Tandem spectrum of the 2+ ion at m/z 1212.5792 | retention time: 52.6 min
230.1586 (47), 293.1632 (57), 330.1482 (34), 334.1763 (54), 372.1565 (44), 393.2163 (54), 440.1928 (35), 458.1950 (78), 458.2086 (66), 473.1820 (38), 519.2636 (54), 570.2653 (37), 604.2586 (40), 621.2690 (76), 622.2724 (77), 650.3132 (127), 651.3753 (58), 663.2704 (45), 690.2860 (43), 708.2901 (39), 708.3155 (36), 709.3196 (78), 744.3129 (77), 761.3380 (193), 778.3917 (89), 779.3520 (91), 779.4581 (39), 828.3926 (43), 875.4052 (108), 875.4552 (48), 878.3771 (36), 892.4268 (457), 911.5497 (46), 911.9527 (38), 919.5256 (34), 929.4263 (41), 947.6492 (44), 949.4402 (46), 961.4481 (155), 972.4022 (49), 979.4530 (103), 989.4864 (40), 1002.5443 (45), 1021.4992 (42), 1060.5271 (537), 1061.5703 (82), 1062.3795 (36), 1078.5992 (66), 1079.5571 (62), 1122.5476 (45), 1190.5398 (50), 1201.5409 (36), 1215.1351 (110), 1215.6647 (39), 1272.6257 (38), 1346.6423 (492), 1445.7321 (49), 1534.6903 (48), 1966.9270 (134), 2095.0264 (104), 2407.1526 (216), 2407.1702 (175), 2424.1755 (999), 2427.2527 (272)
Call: (+57.02)-GSQQYSALSVPELTQQMWDAK, toss-up
Peak assignments:
precursor 2424.1755
y(11) 1346.6423
b(8) 892.4268
y(6)-NH3 761.3380
b(9)-H2O 961.4481
y(17) 1966.9270
b(8)-NH3 875.4052
y(18) 2095.0264
b(9) 979.4530
b(4) 458.1950
b(5) 621.2690
y(4) 519.2636
y(12) 1445.7321
b(6)-H2O 690.2860
b(6) 708.2901
b(4)-H2O 440.1928

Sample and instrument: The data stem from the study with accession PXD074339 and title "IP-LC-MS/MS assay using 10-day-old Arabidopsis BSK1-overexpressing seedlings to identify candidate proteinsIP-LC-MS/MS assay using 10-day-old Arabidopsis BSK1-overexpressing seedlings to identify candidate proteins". Material from Arabidopsis thaliana was analysed. The sample was digested using trypsin. Data were collected with CID fragmentation on timsTOF Pro.